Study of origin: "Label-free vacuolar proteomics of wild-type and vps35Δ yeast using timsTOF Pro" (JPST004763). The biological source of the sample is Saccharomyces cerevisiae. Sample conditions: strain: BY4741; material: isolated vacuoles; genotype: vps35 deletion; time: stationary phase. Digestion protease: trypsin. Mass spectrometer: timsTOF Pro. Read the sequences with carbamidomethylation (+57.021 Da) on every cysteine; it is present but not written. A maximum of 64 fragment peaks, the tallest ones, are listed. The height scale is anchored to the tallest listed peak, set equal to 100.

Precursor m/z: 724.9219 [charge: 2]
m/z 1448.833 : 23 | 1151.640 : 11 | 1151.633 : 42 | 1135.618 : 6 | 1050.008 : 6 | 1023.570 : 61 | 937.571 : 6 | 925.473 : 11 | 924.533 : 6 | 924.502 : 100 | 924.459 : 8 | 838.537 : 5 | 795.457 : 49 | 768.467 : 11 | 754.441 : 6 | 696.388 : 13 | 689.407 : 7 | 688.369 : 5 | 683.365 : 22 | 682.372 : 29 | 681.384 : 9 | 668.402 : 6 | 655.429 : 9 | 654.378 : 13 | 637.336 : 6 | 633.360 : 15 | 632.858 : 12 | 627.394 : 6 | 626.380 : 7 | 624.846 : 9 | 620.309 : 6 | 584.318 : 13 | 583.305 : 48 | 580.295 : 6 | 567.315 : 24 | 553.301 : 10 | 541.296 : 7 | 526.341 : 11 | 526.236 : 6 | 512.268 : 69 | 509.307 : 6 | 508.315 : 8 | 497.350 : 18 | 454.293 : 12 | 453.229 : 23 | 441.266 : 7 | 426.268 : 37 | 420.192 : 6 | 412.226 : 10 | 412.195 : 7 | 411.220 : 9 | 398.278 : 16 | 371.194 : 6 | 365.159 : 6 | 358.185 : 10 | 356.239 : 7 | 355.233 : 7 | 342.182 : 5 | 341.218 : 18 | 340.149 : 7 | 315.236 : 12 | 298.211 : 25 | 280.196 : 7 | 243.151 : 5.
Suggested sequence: ALLQVELVATTYK, almost certain
Precursor error: +0.4 ppm
Matched intensity: 62%
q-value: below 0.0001
Protein's organism: Saccharomyces cerevisiae
Residues the ladder does not order: T11-K13
Peak annotations: y3 = 411.220, y4 = 512.268, y5 = 583.305, y6 = 682.372, y7 = 795.457, y8 = 924.502, y9 = 1023.570, y10 = 1151.633, y11++ = 632.858, y12++ = 689.407, b3 = 298.211, b4 = 426.268, b6 = 654.378, b9 = 937.571, y10-H2O++ = 567.315, b5-NH3 = 508.315, a6 = 626.380, prec = 1448.833, internal-LQV = 341.218, internal-LLQ = 355.233, internal-VELV = 441.266, y11++ isotope = 633.360